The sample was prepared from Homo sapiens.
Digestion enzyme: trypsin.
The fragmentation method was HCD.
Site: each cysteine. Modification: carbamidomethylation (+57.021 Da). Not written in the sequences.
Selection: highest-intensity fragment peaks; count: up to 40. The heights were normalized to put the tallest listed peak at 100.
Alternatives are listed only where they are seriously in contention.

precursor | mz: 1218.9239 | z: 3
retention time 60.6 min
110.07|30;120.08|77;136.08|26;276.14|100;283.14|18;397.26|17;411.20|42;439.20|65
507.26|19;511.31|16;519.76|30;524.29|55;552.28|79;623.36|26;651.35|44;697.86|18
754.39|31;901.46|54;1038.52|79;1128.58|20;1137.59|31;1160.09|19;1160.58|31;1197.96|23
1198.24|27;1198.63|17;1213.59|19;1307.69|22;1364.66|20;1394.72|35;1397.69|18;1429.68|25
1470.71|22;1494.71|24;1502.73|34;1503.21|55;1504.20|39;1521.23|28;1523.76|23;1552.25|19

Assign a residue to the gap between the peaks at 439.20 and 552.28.
The observed gap, 113.08, agrees with the residue mass of leucine or isoleucine (L/I), 113.08.

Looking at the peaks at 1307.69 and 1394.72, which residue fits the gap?
The gap is 87.03, which matches serine (S), residue mass 87.03.

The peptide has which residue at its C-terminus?
K = lysine.

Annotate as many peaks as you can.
[(397.26, "y3 +HIK"), (754.39, "y6 +NEN"), (901.46, "y7 +F"), (1038.52, "y8 +H"), (519.76, "y8++"), (1137.59, "y9 +V"), (1307.69, "y11 +GL"), (1394.72, "y12 +S"), (697.86, "y12++"), (1523.76, "y13 +E"), (1160.09, "y20++"), (1364.66, "y23++ +YMD"), (1552.25, "y26++ +VFE"), (276.14, "b3 +GAF"), (439.20, "b4 +Y"), (552.28, "b5 +L"), (651.35, "b6 +V"), (411.20, "a4"), (524.29, "a5"), (623.36, "a6"), (110.07, "immonium H"), (120.08, "immonium F"), (136.08, "immonium Y"), (1160.58, "y20++ isotope")]

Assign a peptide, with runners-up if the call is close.
- GAFYLVFEYMDHDLM[Oxidation]GLLESGLVHFNENHIK [highly likely, 90%]
- GAFYLVFEYM[Oxidation]DHDLMGLLESGLVHFNENHIK [less likely, 5%]

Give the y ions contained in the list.
y3, y6, y7, y8, y9, y11, y12, y13, y20, y23 and y26.

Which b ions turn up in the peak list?
b3, b4, b5 and b6.